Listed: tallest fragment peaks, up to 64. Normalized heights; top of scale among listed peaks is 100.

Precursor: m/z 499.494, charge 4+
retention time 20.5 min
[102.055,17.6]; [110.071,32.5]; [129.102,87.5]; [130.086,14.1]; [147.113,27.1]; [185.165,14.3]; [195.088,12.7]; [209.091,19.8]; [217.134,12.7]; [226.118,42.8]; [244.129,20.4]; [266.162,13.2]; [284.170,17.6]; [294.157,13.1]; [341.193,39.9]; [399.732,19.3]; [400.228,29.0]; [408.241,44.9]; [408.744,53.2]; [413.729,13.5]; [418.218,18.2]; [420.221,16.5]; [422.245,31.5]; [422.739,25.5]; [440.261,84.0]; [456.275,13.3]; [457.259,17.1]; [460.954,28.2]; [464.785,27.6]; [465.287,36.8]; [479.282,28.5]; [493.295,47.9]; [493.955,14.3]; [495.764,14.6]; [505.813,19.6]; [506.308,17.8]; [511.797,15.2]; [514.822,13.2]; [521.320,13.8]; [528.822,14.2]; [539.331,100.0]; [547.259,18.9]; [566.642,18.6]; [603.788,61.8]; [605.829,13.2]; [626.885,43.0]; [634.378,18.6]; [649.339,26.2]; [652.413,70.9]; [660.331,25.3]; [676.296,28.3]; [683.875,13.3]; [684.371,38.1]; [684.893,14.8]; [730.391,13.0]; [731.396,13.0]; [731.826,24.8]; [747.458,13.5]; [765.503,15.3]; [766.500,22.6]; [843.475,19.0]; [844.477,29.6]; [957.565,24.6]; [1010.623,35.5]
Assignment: RGGFEEIGSREDELTGSR, 90%
Matched intensity: 12%; Bond coverage: 6 of 17; From protein: GCN5-related N-acetyltransferase (Amuc_0469, B2UNT7); Location: 119-136; Species: Akkermansia muciniphila; Order not fixed by the main ion series: R1-F4, G8-E13, T15-R18
Marked peaks:
102.055	imm E
418.218	b4
420.221	y4
547.259	b5
603.788	y11++
660.331	y12++
676.296	b6
731.826	b13++
Further peaks fit a co-eluting peptide: DKNKPFLLVVGHK [z=3] - y1 147.113, b2 244.129, y2 284.170, y3 341.193, y4 440.261, y5 539.331, y6 652.413

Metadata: The specimen is from Akkermansia muciniphila ATCC BAA-835. Experimental condition: strain: MucT (ATCC BAA-835); material: cells; medium: basal medium; treatment: vehicle control; time: 21 h. Cleaved with trypsin. Fragmentation: HCD; instrument: Orbitrap Exploris 480.